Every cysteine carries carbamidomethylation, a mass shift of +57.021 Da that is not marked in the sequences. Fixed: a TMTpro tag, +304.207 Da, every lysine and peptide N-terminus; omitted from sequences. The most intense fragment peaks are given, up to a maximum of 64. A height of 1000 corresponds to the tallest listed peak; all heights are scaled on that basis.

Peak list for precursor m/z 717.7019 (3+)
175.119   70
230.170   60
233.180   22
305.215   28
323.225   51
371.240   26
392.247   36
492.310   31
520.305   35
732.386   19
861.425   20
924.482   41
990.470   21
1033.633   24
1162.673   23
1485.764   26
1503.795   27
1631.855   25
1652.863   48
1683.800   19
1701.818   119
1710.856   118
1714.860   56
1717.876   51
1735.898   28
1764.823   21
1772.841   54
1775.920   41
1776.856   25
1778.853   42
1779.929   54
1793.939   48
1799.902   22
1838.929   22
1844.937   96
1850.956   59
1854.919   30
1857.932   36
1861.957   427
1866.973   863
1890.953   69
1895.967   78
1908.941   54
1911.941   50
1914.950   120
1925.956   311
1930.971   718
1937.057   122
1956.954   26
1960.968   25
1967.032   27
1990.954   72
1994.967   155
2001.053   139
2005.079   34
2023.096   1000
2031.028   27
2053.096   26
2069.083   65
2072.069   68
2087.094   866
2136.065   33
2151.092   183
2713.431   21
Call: SQM[Oxidation]EEEKTEM[Oxidation]IR - strong
PTMs: oxidation on M3 and oxidation on M10; Calculated monoisotopic mass: 2150.0845 Da; Precursor error: -0.3 ppm; Intensity explained: 8%; Bonds covered: 3 of 11; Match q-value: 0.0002; Protein: 1-phosphatidylinositol 4,5-bisphosphate phosphodiesterase beta-1 (Plcb1, P10687); Position in protein: 1089-1100; Measured neutral mass: 2150.084 Da; Residues the ladder does not order: M3-I11
Assignments:
- 175.119: y_1
- 305.215: whole tag
- 371.240: y_3-CH4SO
- 392.247: b_1
- 492.310: a_2
- 520.305: b_2
- 732.386: b_4-CH4SO
- 861.425: b_5-CH4SO
- 990.470: b_6-CH4SO
- 1033.633: y_6-CH4SO
- 1162.673: y_7-CH4SO
- 1652.863: b_9-CH4SO
- 1799.902: b_10-CH4SO
- 2151.092: parent

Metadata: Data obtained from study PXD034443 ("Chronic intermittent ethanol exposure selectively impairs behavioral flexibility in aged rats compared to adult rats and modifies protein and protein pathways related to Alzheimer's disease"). Taxon: Rattus norvegicus. The enzyme used for digestion was trypsin. Analysis was carried out on Q Exactive HF.